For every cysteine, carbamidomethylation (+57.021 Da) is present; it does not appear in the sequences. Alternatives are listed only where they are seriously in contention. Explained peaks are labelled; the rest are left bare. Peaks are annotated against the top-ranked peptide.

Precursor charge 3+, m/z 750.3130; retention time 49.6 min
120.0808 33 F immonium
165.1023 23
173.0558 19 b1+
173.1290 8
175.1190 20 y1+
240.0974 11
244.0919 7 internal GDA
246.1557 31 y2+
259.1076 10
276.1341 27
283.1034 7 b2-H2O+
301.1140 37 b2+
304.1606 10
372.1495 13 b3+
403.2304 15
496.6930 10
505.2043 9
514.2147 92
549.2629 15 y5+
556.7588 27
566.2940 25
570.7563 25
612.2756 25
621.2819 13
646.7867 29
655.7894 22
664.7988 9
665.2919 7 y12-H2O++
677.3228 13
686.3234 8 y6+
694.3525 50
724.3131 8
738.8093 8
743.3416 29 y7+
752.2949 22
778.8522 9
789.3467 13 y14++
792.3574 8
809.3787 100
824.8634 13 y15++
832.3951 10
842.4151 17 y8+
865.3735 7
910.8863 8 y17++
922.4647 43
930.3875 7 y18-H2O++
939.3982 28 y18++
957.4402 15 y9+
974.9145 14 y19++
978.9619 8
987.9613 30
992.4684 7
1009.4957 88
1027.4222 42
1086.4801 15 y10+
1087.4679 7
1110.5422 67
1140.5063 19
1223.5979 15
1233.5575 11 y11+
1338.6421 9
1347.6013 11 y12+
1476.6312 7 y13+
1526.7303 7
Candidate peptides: {"[+43.0058]-EQAGGDATENFEDVGHSTDAR": "90%"}
Mods: carbamylation on the N-terminus | Elemental formula: C89H133N29O40 | Mass error: -4.1 ppm | Matched intensity: 28% | Bonds covered: 17 of 20 | Neutral mass: 2247.917 Da

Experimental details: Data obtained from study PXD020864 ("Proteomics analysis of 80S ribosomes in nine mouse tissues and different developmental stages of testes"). Material from Mus musculus was analysed. The study profiles the protein composition of 80S monosomes purified from nine adult mouse tissues to look for tissue-specific ribosome heterogeneity. It also profiles testes at 1, 2, 3 and 4 weeks after birth to follow ribosome composition during testis development. Proteins were cut into peptides with trypsin. Acquisition details: instrument Orbitrap Fusion Lumos, fragmentation HCD.